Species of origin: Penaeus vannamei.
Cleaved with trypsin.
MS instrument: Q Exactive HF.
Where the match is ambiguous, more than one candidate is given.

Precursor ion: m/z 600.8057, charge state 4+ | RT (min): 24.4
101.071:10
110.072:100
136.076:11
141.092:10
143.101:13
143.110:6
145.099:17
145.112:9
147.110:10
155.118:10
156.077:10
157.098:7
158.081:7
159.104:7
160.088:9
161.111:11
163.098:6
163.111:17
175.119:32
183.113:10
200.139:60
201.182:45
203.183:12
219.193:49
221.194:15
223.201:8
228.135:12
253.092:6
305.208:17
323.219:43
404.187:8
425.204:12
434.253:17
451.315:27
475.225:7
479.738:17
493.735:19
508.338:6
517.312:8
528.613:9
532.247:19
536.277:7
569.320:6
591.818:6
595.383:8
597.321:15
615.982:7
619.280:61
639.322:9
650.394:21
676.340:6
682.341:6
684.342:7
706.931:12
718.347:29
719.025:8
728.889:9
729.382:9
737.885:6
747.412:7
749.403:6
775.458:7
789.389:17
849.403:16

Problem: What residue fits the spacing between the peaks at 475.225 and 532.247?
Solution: Difference 57.022, in line with glycine (G) (residue mass 57.021).

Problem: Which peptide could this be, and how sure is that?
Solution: {"NIQEAHK[+304.2054]DFSHAVSGAGGDR": "99%"}

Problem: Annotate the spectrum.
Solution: 110.07 H immonium; 619.28 y7; 200.14 a2; 175.12 y1; 718.35 y8; 532.25 y6; 789.39 y9; 228.14 b2; 101.07 Q immonium; 639.32 y16(3+); 404.19 y4; 475.23 y5; 682.34 y17(3+); 737.89 b10(2+)